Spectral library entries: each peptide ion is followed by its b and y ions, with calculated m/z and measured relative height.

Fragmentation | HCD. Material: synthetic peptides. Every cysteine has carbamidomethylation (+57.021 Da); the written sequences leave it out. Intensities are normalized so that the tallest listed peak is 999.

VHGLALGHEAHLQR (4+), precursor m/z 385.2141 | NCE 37
175.1190=580 y(1)+
237.1346=644 b(2)+
277.1639=226 y(4)++
294.1561=483 b(3)+
297.4912=161 y(7)+++
303.1775=612 y(2)+
312.6824=64 y(5)++
316.4984=32 y(8)+++
377.2037=64 y(6)++
407.2401=193 b(4)+
416.2616=838 y(3)+
445.7332=387 y(7)++
474.2439=290 y(8)++
478.2773=258 b(5)+
530.7859=64 y(9)++
553.3205=548 y(4)+
566.3045=64 y(10)++
624.3576=935 y(5)+
753.4002=999 y(6)+
890.4591=64 y(7)+
947.4806=129 y(8)+

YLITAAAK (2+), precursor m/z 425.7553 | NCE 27
147.1128=20 y(1)+
218.1499=60 y(2)+
277.1547=260 b(2)+
289.1870=50 y(3)+
360.2242=80 y(4)+
461.2718=280 y(5)+
574.3559=999 y(6)+
687.4399=210 y(7)+

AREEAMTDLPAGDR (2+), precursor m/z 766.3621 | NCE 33
175.1190=460 y(1)+
228.1455=80 b(2)+
347.1674=20 y(3)+
357.1881=40 b(3)+
418.2045=10 y(4)+
452.6951=20 b(8)++
486.2307=130 b(4)+
515.2573=190 y(5)+
557.2678=20 b(5)+
628.3413=999 y(6)+
688.3083=30 b(6)+
743.3682=70 y(7)+
789.3560=20 b(7)+
844.4159=90 y(8)+
904.3829=989 b(8)+
975.4564=100 y(9)+
1017.4670=170 b(9)+
1046.4935=150 y(10)+
1175.5361=60 y(11)+
1185.5569=40 b(11)+
1242.5784=10 b(12)+
1304.5787=120 y(12)+
1357.6052=220 b(13)+